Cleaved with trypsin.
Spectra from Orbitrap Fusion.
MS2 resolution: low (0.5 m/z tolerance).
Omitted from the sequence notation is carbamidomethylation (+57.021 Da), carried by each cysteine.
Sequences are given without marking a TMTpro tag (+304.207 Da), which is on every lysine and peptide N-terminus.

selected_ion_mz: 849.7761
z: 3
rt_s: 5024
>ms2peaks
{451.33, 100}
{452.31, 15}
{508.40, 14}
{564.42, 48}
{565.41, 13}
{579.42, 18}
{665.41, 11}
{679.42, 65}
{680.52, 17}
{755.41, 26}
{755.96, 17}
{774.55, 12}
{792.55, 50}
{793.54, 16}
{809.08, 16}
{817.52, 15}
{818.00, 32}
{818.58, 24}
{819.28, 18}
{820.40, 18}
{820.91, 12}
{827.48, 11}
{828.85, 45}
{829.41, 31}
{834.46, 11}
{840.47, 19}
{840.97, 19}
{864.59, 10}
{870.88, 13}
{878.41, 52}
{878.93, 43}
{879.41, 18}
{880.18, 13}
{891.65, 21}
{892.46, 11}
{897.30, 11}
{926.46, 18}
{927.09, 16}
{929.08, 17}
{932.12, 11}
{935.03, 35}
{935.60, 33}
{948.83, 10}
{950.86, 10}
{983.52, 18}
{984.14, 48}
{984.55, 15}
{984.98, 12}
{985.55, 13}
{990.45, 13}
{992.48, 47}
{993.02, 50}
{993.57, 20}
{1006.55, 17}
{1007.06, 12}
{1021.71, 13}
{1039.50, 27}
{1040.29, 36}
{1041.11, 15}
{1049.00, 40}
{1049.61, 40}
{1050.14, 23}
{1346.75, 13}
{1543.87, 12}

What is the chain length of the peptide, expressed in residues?
It contains 16 residues.

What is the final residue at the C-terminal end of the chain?
K (lysine).

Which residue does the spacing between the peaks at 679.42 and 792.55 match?
Gap of 113.13 observed, consistent with residue mass 113.08 for leucine or isoleucine (L/I).

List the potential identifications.
#1 YNSGTYNNQYM(ox)VLDLK	firm

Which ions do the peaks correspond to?
451.33: y(1); 679.42: y(3); 878.41: b(12)++; 792.55: y(4); 564.42: y(2); 992.48: b(14)++; 828.85: b(11)++; 1049.00: b(15)++; 1040.29: y(15)++ or b(15)-H2O++; 935.03: b(13)++; 755.41: b(10)++; 891.65: y(5); 983.52: y(14)++ or b(14)-H2O++; 680.52: y(3) iso1; 793.54: y(4) iso1; 452.31: y(1) iso1; 565.41: y(2) iso1; 990.45: b(6); 1346.75: b(9); 774.55: y(4)-H2O; 665.41: y(8)++; 827.48: b(5); 892.46: y(5) iso1

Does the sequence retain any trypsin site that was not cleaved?
There are none.

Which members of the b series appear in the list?
b5, b6, b9, b10, b11, b12, b13, b14 and b15.

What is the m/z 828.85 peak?
The peak at m/z 828.85 is b(11)++: the first 11 residues (YNSGTYNNQYM), charge 2+.

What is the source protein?
Phospholipase B-like (PLBD1, F6TC57), residues 346 to 361 (not unique: other genes encoding it, 1).